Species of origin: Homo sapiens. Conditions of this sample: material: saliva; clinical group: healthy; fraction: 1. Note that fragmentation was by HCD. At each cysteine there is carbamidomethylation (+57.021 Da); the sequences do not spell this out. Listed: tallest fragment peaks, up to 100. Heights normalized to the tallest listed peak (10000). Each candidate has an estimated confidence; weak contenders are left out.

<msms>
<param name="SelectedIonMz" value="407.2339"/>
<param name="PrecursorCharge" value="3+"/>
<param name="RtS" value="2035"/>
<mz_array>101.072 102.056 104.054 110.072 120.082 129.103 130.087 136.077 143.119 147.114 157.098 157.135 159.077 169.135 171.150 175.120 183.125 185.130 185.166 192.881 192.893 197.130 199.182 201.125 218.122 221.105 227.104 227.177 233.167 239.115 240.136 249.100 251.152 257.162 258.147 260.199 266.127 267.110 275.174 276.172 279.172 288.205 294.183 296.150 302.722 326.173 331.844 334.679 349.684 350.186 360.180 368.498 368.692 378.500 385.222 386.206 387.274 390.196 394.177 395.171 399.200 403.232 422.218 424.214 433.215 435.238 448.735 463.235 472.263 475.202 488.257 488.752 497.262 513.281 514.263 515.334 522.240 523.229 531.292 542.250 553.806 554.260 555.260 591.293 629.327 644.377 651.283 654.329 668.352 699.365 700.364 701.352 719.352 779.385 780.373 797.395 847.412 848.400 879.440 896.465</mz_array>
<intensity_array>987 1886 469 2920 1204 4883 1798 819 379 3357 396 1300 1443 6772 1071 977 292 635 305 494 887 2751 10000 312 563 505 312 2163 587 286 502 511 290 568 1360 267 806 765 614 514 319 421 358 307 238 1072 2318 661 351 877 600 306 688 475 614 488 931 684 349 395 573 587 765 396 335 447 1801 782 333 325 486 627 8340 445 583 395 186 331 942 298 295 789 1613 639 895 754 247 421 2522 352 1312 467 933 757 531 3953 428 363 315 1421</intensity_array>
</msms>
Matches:
- LLPVEHQQQK (0.99)
PTMs: none; Theoretical neutral mass: 1218.6721 Da; Precursor mass error: +6.4 ppm; Share of listed intensity explained: 70%; Organism: Homo sapiens; Observed mass: 1218.680 Da; Stretches of unproven order: none
Identified fragments: 147.114 y1, 275.174 y2, 403.232 y3, 531.292 y4, 668.352 y5, 334.679 y5++, 797.395 y6, 399.200 y6++, 896.465 y7, 448.735 y7++, 497.262 y8++, 331.844 y8+++, 553.806 y9++, 227.177 b2, 129.103 y1-H2O, 130.087 y1-NH3, 257.162 y2-H2O, 258.147 y2-NH3, 385.222 y3-H2O, 386.206 y3-NH3, 513.281 y4-H2O, 514.263 y4-NH3, 779.385 y6-H2O, 780.373 y6-NH3, 390.196 y6-H2O++, 879.440 y7-NH3, 488.257 y8-H2O++, 488.752 y8-NH3++, 199.182 a2, 169.135 internal-PV-CO, 197.130 internal-PV, 239.115 internal-EH-CO, 249.100 internal-EH-H2O, 266.127 internal-HQ, 267.110 internal-EH, 326.173 internal-PVE, 395.171 internal-EHQ, 463.235 internal-PVEH, 523.229 internal-EHQQ, 591.293 internal-PVEHQ, 719.352 internal-PVEHQQ, 101.072 imm Q, 102.056 imm E, 110.072 imm H